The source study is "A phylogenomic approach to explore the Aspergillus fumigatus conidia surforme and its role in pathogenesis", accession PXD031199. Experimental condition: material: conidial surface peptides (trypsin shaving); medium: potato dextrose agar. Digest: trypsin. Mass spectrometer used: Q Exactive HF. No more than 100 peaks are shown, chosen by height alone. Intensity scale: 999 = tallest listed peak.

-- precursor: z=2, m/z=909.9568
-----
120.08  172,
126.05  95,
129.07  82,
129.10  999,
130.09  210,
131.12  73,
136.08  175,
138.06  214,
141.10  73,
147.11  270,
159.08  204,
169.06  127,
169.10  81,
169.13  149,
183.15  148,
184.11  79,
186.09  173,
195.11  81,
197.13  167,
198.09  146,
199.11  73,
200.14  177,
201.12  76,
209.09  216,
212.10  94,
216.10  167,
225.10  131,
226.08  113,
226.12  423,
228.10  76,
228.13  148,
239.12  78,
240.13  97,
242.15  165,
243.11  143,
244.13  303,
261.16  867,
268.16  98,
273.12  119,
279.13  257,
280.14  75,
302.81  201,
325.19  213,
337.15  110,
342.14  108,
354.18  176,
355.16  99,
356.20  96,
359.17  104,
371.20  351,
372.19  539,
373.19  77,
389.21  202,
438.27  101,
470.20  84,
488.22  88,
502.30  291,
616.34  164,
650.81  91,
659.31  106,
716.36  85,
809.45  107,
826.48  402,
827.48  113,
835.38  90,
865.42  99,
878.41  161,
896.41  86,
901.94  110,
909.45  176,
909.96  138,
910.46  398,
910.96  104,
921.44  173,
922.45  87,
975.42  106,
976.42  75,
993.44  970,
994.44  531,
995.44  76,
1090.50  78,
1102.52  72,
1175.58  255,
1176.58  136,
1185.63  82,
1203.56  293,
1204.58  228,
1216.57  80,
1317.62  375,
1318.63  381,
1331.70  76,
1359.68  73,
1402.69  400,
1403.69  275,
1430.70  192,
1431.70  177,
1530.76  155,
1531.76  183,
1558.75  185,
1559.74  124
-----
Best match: TGGGSQFSRDPLNLQNK
Match confidence: very high, 99%
Elemental formula: C76H123N25O27 | Theoretical neutral mass: 1817.9020 Da | Intensity explained: 62% | Backbone bonds with an ion: 12 of 16
Peak assignments: {"147.11": "y1", "261.16": "y2", "389.21": "y3", "502.30": "y4", "616.34": "y5", "826.48": "y7", "1331.70": "y11", "159.08": "b2", "216.10": "b3", "273.12": "b4", "878.41": "b9", "993.44": "b10", "1090.50": "b11", "1203.56": "b12", "1317.62": "b13", "659.31": "b13^2", "1430.70": "b14", "1558.75": "b15", "129.10": "y1-H2O", "130.09": "y1-NH3", "244.13": "y2-NH3", "371.20": "y3-H2O", "372.19": "y3-NH3", "809.45": "y7-NH3", "198.09": "b3-H2O", "342.14": "b5-H2O", "470.20": "b6-H2O", "975.42": "b10-H2O", "1175.58": "a12", "1530.76": "a15", "909.96": "precursor^2", "200.14": "int LN-CO", "228.13": "int LN", "242.15": "int LQ", "243.11": "int QN", "325.19": "int PLN", "356.20": "int NLQ", "359.17": "int SRD", "438.27": "int PLNL", "120.08": "F immonium", "373.19": "y3-NH3 isotope", "827.48": "y7 isotope", "994.44": "b10 isotope", "995.44": "b10 2nd isotope", "1176.58": "a12 isotope", "1318.63": "b13 isotope", "1431.70": "b14 isotope", "1531.76": "a15 isotope"}